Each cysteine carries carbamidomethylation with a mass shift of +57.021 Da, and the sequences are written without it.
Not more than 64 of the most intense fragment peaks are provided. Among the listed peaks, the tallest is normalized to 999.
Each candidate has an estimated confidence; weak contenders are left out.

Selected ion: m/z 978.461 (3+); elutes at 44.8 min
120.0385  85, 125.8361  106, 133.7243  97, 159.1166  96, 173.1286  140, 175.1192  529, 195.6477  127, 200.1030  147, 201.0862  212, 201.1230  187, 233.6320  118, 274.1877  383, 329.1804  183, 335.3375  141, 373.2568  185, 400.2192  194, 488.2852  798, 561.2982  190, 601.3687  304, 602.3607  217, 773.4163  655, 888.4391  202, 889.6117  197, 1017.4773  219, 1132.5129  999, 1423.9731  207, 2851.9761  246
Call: SLQAGTDTTGQEVAEAQLDEDGDLDVVR with an M+1 precursor
Certainty: strong
Share of listed intensity explained: 74%
Taxon: Homo sapiens
Observed mass: 2932.361 Da (M+1 peak)
Stretches of unproven order: S1-L2, G5-L18, G22-D23
Marked peaks: 173.1286 a2; 175.1192 y1; 200.1030 int(QA); 201.0862 int(AE); 201.1230 b2; 274.1877 y2; 329.1804 b3; 373.2568 y3; 400.2192 b4; 488.2852 y4; 601.3687 y5; 773.4163 y7; 888.4391 y8; 1017.4773 y9; 1132.5129 y10

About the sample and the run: The sample was obtained from Homo sapiens. Which fragmentation method? HCD.